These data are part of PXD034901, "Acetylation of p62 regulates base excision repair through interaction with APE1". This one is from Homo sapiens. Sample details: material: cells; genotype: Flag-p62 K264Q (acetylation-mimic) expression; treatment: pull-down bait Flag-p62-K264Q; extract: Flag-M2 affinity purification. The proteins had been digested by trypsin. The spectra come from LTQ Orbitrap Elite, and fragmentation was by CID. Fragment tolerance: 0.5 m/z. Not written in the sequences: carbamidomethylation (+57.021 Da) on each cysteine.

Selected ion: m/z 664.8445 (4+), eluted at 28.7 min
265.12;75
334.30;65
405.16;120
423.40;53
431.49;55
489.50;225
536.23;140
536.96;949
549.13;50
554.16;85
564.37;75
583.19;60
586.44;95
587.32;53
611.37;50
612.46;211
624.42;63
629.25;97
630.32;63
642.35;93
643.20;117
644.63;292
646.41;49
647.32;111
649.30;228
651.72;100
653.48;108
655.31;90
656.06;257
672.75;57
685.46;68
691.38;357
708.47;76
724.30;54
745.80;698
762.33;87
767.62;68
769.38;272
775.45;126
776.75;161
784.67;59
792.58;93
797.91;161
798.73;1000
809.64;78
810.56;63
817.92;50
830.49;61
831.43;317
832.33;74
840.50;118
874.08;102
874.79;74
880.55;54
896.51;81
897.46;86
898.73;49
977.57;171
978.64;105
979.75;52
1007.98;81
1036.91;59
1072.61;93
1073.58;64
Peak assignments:
708.47,y6
809.64,y7 +T
880.55,y8 +A
977.57,y9 +P
762.33,y14(2+)
830.49,y15(2+) +H
554.16,y15(3+)
874.08,y16(2+) +S
1007.98,y19(2+) +PGL
745.80,y21(3+) +YG
265.12,b2 +[Formyl]-HV
586.44,b5 +SAY
643.20,b6 +G
776.75,b15(2+)
840.50,b16(2+) +K
405.16,b4-H2O or y7(2+)
489.50,y9(2+) or y13(3+)
691.38,y20(3+) or y6-NH3
769.38,y22(3+) or a8
831.43,y24(3+) or b16-H2O(2+)
978.64,y9 isotope
Candidates, best first:
#1 [Formyl]-HVSAYGPGLSHGM[Oxidation]VNKPATFTIVTK (0.75)
Precursor neutral mass: 2655.349 Da